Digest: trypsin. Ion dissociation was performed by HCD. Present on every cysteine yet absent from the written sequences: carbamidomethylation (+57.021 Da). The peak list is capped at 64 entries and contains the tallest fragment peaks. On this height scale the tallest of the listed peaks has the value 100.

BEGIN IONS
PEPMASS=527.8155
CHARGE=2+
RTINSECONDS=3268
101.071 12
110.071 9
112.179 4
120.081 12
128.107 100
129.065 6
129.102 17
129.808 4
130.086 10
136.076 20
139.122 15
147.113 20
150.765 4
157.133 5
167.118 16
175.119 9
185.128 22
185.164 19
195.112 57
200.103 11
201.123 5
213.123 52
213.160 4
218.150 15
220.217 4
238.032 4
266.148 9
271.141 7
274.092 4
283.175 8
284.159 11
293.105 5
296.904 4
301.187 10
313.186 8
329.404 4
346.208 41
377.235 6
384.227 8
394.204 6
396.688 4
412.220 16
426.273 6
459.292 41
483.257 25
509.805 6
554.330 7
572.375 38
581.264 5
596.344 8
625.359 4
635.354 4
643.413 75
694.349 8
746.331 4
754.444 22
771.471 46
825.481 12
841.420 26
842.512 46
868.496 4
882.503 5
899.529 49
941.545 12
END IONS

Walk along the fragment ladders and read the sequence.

Precursor neutral mass is 1053.616 Da (m/z 527.8155, charge state 2+).

The y series goes from the C-terminus, and its starting value is water plus a proton (19.018):
y1 147.113: +128.095 = K
y2 218.150: +71.037 = A
y(n) 346.208: +128.058 = a gap (could be Q, or A + G, in either order)
y(n) 459.292: +113.084 = L/I
y(n) 572.375: +113.083 = L/I
y(n) 643.413: +71.038 = A
y(n) 771.471: +128.058 = Q
y(n) 842.512: +71.041 = A
y(n) 899.529: +57.017 = G
From the final y ion to the whole peptide (MH+): 155.09 = L/I with the terminal +42.01

b series, read from the N-terminus, beginning at a proton (1.007):
b(n) 213.123: +212.116 = a gap, not read here
b(n) 284.159: +71.036 = A
b(n) 412.220: +128.061 = Q
b(n) 483.257: +71.037 = A
b(n) 596.344: +113.087 = L/I

These steps get as far as [Acetyl]-LGAQALL[gap 128.058]AK, leaving the gaps open. Mass does not tell L from I, so L stands for either.

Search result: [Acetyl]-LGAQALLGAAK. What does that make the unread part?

- GA: calculated 128.059, observed 128.058
Total: 1053.618 Da calculated, 1053.616 Da from the precursor.

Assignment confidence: 0.99
Peak assignments:
101.071,Imm-Q
128.107,a1
129.065,GA internal
129.102,y1-H2O
130.086,y1-NH3
147.113,y1
185.128,a2
195.112,b2-H2O
200.103,AQ internal
201.123,y2-NH3
213.123,b2
218.150,y2
266.148,b3-H2O
271.141,AQA internal
284.159,b3
313.186,QAL internal
346.208,y4
394.204,b4-H2O
412.220,b4
426.273,QALL internal
459.292,y5
483.257,b5
572.375,y6
596.344,b6
643.413,y7
754.444,y8-NH3
771.471,y8
825.481,y9-NH3
842.512,y9
882.503,y10-NH3
899.529,y10